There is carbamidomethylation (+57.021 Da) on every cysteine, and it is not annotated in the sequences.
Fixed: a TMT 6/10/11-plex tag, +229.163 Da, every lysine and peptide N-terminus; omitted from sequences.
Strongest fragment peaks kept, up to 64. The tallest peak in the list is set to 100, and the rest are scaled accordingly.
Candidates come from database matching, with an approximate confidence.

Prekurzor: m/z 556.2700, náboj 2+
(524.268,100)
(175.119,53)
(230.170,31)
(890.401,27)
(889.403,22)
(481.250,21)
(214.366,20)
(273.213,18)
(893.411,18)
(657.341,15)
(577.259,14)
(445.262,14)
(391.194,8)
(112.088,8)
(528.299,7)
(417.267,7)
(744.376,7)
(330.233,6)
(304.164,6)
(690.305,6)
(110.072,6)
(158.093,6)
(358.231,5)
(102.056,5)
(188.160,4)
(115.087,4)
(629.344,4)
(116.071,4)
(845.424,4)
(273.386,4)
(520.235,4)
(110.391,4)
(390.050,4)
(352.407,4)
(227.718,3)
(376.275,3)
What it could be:
1) QSM[Oxidation]ESER, probability 99%
Chemical formula: C40[13C]4H75N12[15N]O18S | Calculated mass: 1110.5178 Da | Precursor error: +6.8 ppm | Bonds covered: 6 of 6 | Species: Mus musculus | Neutral mass: 1110.525 Da | Order not shown by the fragments: none
Ion assignments:
(524.268,100) p-CH4SO²⁺
(175.119,53) y1
(230.170,31) tag ion
(890.401,27) unknown
(889.403,22) unknown
(481.250,21) unknown
(214.366,20) unknown
(273.213,18) unknown
(893.411,18) unknown
(657.341,15) b4-CH4SO
(577.259,14) unknown
(445.262,14) b2
(391.194,8) y3
(112.088,8) imm R-NH3
(528.299,7) b3-CH4SO
(417.267,7) a2
(744.376,7) b5-CH4SO
(330.233,6) a1
(304.164,6) y2
(690.305,6) y6-CH4SO
(110.072,6) unknown
(158.093,6) y1-NH3
(358.231,5) b1
(102.056,5) imm E
(188.160,4) unknown
(115.087,4) unknown
(629.344,4) unknown
(116.071,4) unknown
(845.424,4) unknown
(273.386,4) unknown
(520.235,4) y4
(110.391,4) unknown
(390.050,4) unknown
(352.407,4) unknown
(227.718,3) unknown
(376.275,3) unknown

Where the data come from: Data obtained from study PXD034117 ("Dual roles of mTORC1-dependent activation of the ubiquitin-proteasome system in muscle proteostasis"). Derived from Mus musculus. Protein cleavage by trypsin. Recorded on Q Exactive HF.